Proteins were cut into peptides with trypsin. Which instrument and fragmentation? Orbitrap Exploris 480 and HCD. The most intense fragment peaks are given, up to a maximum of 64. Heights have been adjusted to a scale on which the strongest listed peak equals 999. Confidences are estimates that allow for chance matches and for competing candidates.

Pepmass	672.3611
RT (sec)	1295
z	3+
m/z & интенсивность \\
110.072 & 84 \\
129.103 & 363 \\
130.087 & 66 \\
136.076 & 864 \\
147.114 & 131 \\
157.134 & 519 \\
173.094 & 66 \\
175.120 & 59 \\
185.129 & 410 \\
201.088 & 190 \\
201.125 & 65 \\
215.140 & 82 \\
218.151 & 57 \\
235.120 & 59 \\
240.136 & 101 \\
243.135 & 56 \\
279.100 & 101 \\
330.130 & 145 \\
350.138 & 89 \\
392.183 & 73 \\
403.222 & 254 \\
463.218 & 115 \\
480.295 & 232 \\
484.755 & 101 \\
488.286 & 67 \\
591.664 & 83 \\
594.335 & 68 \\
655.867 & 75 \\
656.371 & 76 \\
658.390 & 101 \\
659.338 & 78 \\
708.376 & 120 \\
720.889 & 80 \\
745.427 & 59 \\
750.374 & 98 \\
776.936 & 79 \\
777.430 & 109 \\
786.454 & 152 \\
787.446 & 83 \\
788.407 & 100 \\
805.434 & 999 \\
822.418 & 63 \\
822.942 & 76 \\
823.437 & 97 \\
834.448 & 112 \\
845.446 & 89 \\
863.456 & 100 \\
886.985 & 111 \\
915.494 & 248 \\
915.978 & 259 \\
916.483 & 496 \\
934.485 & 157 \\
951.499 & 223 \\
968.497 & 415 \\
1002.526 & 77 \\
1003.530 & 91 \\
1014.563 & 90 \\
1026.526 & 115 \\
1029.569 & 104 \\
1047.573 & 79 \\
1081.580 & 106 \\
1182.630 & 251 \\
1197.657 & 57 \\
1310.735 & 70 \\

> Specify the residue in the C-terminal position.
It is lysine (K).

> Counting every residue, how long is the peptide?
Residues: 17.

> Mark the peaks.
110.072 (imm H), 129.103 (y1-H2O), 130.087 (y1-NH3), 136.076 (imm Y), 147.114 (y1), 157.134 (a2), 185.129 (b2), 215.140 (internal TI), 235.120 (internal PH), 243.135 (internal IE), 279.100 (internal YD), 350.138 (internal AYD), 392.183 (internal YDI), 403.222 (y7²⁺), 463.218 (b4), 480.295 (y4), 484.755 (y8²⁺), 594.335 (y5), 655.867 (y11²⁺), 656.371 (y11²⁺ 13C), 708.376 (y6), 776.936 (y13²⁺), 788.407 (y7-NH3), 805.434 (y7), 834.448 (y14²⁺), 915.978 (y15²⁺), 916.483 (b8-H2O), 934.485 (b8), 951.499 (y16²⁺), 968.497 (y8), 1029.569 (b9-H2O), 1047.573 (b9), 1081.580 (y9), 1182.630 (y10), 1310.735 (y11)

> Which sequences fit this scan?
LAYDIEKTIYPNNPHVK
Confidence in the match: firm, 99%
Likely interfering peptide: AEEVEQAVELAR/2 at m/z 672.35, with 175.120 (y1), 201.088 (b2), 330.130 (b3), 488.286 (y4), 658.390 (y6), 786.454 (y7), 915.494 (y8), 1014.563 (y9)